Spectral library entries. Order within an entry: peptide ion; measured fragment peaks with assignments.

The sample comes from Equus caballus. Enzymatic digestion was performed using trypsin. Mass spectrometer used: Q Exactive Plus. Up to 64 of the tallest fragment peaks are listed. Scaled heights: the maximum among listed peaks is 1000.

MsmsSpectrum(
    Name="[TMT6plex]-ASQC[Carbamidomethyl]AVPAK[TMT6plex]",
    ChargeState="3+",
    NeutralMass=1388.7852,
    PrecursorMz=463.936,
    msms={230.170: (1000, "whole tag"), 110.072: 838, 544.365: (815, "y3+"), 376.276: (575, "y1+"), 248.180: 562, 360.029: 427, 274.187: 423, 230.114: 416, 361.026: 318, 585.318: 314, 447.312: (307, "y2+"), 293.163: 279, 676.328: (268, "b4+"), 747.364: (247, "b5+"), 653.297: 239, 516.298: (239, "b3+"), 133.043: (226, "imm(C(cam))"), 301.207: (217, "b1+"), 175.119: 214, 359.028: 165, 558.392: 155, 388.238: (144, "b2+"), 648.333: (132, "a4+"), 272.686: (131, "y3++"), 343.253: 126, 189.087: 121, 719.371: (114, "a5+"), 531.338: 107, 617.899: 107, 473.825: 102, 213.087: 102, 249.646: 101, 267.166: 97, 133.060: 96, 167.055: 91, 457.345: 90, 586.336: 88, 141.102: 88, 617.403: 86, 344.262: 82, 217.082: 82, 557.387: 82, 273.215: (79, "a1+"), 696.450: 77, 433.297: 76, 587.882: 75, 616.895: 74, 430.090: 74, 173.149: 74, 616.397: 73, 284.650: 71, 258.652: 69, 116.071: 68, 431.087: 68, 668.455: 67, 405.265: 66, 120.081: 64, 367.269: 63, 188.160: 63, 338.668: 62, 102.055: 62, 186.153: 59, 136.076: 59, 315.258: 57}
)
Est. probability: 0.99

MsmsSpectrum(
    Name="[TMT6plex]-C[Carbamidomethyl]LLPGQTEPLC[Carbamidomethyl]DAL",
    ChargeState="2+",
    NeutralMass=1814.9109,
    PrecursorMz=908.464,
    msms={616.368: (1000, "b3+"), 230.170: (531, "whole tag"), 503.284: (518, "b2+"), 1128.590: (297, "b8+"), 183.149: 247, 276.064: 240, 347.101: (238, "internal-C[Carbamidomethyl]DA"), 390.200: (234, "b1+"), 486.199: (223, "internal-PLC[Carbamidomethyl]D"), 211.144: 215, 688.331: (174, "y6+"), 138.055: 171, 133.043: (144, "imm(C(cam))"), 371.174: (137, "internal-PLC[Carbamidomethyl]"), 136.076: 132, 343.254: 131, 120.081: 125, 110.071: 123, 898.501: (117, "b6+"), 746.439: 115, 376.275: 113, 204.086: 100, 475.290: (99, "a2+"), 593.346: 96, 283.140: (94, "internal-PGQ"), 557.237: (93, "internal-PLC[Carbamidomethyl]DA"), 588.373: (91, "a3+"), 480.261: 83, 248.180: 80, 478.195: (79, "y4+"), 366.176: 71, 317.201: 71, 784.466: 69, 770.437: (68, "b5+"), 389.147: (67, "internal-LC[Carbamidomethyl]D"), 315.258: 65, 168.065: 64, 501.321: 62, 999.542: (60, "b7+"), 513.226: (58, "internal-PGQTE"), 172.107: 54, 185.055: 54, 463.307: 49, 173.149: 49, 472.295: 48, 529.241: 48, 187.071: 48, 685.408: 48, 899.491: 47, 186.075: 47, 460.185: (47, "y4-H2O+"), 553.388: 47, 362.204: (46, "a1+"), 1110.571: (45, "b8-H2O+"), 280.165: 44, 1100.584: 43, 159.091: 42, 187.107: 42, 159.076: 42, 883.540: 42, 188.160: 42, 230.058: 41, 388.237: 41, 101.071: (40, "imm(Q)")}
)
Est. probability: 0.99

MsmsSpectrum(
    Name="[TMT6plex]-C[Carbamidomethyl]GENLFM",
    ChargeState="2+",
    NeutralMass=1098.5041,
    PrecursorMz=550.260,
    msms={120.081: (1000, "imm(F)"), 690.307: (546, "b4+"), 675.387: 193, 230.170: (187, "whole tag"), 576.264: (159, "b3+"), 803.391: (150, "b5+"), 788.472: 123, 657.377: 123, 775.396: (122, "a5+"), 150.058: (115, "y1+"), 169.133: 114, 136.075: 97, 430.286: 85, 197.128: 80, 662.311: (78, "a4+"), 754.364: 76, 103.054: 71, 489.291: 69, 770.461: 67, 390.200: (64, "b1+"), 534.343: 62, 264.172: 62, 447.221: (61, "b2+"), 133.032: 57, 297.127: (57, "y2+"), 588.355: 57, 110.072: 56, 104.053: (55, "imm(M)"), 626.407: 51, 740.451: 50, 753.361: 48, 590.298: 46, 630.365: 46, 508.260: 43, 811.488: 42, 726.366: 42, 329.192: 38, 901.520: 36, 102.055: (35, "imm(E)"), 543.334: 32, 548.268: (31, "a3+"), 329.238: 30, 116.071: 30, 370.728: 29, 331.218: 29, 692.303: (29, "y6-H2O+"), 343.254: 28, 447.312: 28, 376.277: 27, 760.484: 27, 317.201: 25, 647.422: 24, 725.361: 23, 402.212: 23, 247.196: 22, 402.254: 22, 248.181: 21, 867.446: 21, 743.452: 21, 250.598: 20, 406.247: 20, 183.112: 20, 175.119: 20, 885.515: 19}
)
Est. probability: 0.98